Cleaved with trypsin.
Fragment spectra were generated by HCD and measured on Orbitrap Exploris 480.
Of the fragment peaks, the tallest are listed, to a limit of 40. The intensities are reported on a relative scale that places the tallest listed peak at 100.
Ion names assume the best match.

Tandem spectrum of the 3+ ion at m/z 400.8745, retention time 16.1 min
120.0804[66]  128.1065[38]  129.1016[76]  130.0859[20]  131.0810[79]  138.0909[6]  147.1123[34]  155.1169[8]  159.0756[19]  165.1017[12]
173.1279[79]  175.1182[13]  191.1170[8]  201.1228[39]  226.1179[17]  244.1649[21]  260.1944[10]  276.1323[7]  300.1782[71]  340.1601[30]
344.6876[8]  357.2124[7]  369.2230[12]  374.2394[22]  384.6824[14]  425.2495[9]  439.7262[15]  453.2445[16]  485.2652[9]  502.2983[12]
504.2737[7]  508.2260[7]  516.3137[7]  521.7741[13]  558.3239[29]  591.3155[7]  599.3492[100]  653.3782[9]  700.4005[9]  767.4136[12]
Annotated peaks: y(1)+ at 147.11, y(2)+ at 260.19, y(4)+ at 516.31, y(5)+ at 653.38, y(6)+ at 767.41, y(8)++ at 521.77, b(2)+ at 159.08, y(1)-H2O+ at 129.10, y(1)-NH3+ at 130.09, y(7)-NH3++ at 439.73, a(2)+ at 131.08, internal QNHQ at 508.23, imm F at 120.08
Match: SAFQNHQQLK
Probability: 99%
Competing matches: n/a
Molecular formula: C52H81N17O16
Mass error: -2.5 ppm
Backbone bonds with an ion: 6 of 9